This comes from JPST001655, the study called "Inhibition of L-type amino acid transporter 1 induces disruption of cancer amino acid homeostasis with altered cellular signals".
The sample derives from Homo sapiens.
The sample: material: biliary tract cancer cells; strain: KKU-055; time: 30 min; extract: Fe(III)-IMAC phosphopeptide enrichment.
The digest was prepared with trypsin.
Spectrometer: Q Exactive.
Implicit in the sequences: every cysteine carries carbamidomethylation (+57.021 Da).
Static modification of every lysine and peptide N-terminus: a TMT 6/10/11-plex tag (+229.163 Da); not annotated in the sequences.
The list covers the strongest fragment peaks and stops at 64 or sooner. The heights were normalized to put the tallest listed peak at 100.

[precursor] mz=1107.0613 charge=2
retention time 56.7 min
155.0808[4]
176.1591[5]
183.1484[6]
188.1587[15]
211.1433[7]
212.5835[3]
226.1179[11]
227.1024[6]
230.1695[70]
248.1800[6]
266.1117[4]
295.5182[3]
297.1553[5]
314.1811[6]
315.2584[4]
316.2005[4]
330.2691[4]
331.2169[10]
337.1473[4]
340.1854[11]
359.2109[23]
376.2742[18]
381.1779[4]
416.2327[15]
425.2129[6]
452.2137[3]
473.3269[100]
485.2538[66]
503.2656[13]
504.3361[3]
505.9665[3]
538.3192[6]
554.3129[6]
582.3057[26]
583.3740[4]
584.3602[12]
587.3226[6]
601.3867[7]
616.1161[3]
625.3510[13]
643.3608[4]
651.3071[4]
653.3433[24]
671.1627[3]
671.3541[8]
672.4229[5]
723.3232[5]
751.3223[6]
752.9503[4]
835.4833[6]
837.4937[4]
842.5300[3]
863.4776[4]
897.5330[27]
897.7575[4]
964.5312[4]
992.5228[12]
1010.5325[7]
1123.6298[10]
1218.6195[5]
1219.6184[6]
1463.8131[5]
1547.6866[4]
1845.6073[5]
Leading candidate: EGS(ph)PAPLEPEPGAAQPK (0.99)
PTMs: phosphorylation on S3
Chemical formula: C89[13C]8H156N21[15N]2O33P
Mass error: -4.6 ppm
Backbone bonds with an ion: 9 of 16
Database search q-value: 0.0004
Protein match: Forkhead box protein K2 (FOXK2, Q01167)
Residues: 396-412
Species: Homo sapiens
Observed mass: 2212.108 Da
Order taken from the database: S3-A5, P6-E8, P9-E10, P11-A13
Peak assignments:
473.3269,y2
230.1695,intact tag
485.2538,b3-H3PO4
897.5330,y7
582.3057,b4-H3PO4
653.3433,b5-H3PO4
359.2109,b1
376.2742,y1
416.2327,b2
584.3602,y3-NH3
992.5228,b8-H3PO4
226.1179,int QP
340.1854,int PLE
1123.6298,y9
331.2169,a1
601.3867,y3
211.1433,int PL
227.1024,int EP
425.2129,int PGAAQ
183.1484,int PL-CO
751.3223,b5
1219.6184,b10-H3PO4 iso1
723.3232,a5
672.4229,y4
297.1553,int AQP
1218.6195,b10-H3PO4
863.4776,b7-H3PO4
583.3740,y3-H2O
155.0808,int PG
381.1779,int PEPG
452.2137,int PEPGA